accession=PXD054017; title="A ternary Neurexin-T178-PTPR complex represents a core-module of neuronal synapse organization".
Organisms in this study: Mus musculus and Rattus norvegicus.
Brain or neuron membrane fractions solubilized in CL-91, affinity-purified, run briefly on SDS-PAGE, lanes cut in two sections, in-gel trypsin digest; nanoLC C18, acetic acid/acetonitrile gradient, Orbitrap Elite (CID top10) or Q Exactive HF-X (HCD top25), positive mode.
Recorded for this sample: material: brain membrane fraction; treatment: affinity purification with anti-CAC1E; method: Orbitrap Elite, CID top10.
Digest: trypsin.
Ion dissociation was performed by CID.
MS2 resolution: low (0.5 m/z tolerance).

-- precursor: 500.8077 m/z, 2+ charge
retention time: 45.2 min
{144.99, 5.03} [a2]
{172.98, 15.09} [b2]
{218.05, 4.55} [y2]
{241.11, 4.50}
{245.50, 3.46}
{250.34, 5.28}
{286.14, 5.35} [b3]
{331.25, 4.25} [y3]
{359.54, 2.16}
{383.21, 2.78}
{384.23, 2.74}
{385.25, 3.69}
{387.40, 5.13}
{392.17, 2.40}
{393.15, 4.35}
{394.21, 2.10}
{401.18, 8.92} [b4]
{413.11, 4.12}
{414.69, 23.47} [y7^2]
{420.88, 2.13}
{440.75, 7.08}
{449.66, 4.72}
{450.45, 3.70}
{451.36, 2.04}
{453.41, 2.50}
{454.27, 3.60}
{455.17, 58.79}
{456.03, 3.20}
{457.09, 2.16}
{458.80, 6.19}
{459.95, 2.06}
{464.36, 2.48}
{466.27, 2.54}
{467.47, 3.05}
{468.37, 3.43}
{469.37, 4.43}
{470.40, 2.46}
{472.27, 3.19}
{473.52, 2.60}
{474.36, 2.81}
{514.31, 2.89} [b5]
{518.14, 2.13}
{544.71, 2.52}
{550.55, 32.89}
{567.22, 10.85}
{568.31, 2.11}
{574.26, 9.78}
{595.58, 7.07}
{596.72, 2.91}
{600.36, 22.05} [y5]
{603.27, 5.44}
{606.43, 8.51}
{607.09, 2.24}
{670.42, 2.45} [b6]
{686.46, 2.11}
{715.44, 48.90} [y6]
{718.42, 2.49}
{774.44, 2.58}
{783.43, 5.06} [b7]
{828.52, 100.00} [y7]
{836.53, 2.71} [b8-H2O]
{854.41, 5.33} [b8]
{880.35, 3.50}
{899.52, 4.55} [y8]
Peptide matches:
- TALDIK[+27.9949]IAK (prob. 90%)
PTMs: formylation on K6 | Monoisotopic mass: 999.5964 Da | Precursor error: +4.4 ppm | Measured neutral mass: 999.601 Da